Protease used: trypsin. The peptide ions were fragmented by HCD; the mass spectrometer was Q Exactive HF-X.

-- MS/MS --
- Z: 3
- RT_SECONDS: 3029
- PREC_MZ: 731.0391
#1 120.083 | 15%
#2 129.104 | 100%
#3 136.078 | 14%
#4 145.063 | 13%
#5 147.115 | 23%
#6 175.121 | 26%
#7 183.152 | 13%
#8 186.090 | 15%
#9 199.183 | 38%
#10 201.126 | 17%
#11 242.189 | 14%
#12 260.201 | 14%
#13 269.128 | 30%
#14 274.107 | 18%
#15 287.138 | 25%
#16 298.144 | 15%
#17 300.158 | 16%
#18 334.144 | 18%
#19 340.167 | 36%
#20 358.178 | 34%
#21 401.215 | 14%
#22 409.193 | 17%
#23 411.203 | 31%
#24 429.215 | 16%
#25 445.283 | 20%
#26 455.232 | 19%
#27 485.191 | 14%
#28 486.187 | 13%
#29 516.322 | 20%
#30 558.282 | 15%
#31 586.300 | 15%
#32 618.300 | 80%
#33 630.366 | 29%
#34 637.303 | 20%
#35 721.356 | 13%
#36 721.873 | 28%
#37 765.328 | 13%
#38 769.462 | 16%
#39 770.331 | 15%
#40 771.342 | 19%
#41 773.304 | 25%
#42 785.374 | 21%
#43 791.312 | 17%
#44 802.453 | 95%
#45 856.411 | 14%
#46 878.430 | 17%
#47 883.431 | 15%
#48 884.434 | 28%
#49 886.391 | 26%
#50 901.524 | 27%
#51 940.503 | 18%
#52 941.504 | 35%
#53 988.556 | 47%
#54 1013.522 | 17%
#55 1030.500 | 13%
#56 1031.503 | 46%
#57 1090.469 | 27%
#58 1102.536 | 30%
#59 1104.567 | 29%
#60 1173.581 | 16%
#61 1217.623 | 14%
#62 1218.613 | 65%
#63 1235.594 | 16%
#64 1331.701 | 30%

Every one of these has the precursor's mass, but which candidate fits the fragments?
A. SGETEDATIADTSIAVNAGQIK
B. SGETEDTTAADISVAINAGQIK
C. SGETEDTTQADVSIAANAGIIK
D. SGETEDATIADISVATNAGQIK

Answer D: SGETEDATIADISVATNAGQIK.

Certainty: 99%
Assigned peaks: 129.104 is y1-H2O, 145.063 is b2, 147.115 is y1, 242.189 is y2-H2O, 260.201 is y2, 269.128 is internal ATN-H2O, 274.107 is b3, 287.138 is internal ATN, 300.158 is internal IAD, 358.178 is internal ATNA, 445.283 is y4, 486.187 is b5-H2O, 516.322 is y5, 630.366 is y6, 773.304 is b8-H2O, 791.312 is b8, 802.453 is y8, 886.391 is b9-H2O, 901.524 is y9, 988.556 is y10, 1090.469 is b11